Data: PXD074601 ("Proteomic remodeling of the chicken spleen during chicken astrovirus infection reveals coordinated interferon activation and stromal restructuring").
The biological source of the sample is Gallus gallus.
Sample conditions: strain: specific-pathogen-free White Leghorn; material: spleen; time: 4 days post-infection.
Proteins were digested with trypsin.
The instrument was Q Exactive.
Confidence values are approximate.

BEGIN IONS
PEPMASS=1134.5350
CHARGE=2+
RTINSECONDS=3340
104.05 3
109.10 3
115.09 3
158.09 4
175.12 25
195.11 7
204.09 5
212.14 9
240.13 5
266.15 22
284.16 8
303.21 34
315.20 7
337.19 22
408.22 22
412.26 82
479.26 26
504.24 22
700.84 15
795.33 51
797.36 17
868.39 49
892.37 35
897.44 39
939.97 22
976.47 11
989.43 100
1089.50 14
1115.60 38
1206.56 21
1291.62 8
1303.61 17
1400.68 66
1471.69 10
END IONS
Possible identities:
#1 MEEPPAAAAPPPPN[Deamidated]GAGGAGDPPAK, probability 90%
PTMs: deamidation on N14; Monoisotopic mass: 2267.0528 Da; Precursor error: +1.1 ppm; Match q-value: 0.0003; Taxon: Gallus gallus; Measured neutral mass: 2267.055 Da; Stretches of unproven order: M1-E3, P4-A8, P12-N14, G15-D21, P23-K25
Fragment ions: y4 = 412.26, y16 = 1400.68, b9 = 868.39, y11 = 897.44, int PPAAAA = 479.26, int PPPPN[Deamidated] = 504.24, int PPAA = 337.19, int PPA = 266.15, y22++ = 939.97, int PPAAA = 408.22, y14 = 1206.56, b8 = 797.36, y16++ = 700.84, int PP = 195.11, y3 = 315.20, int PAA = 240.13, M immonium = 104.05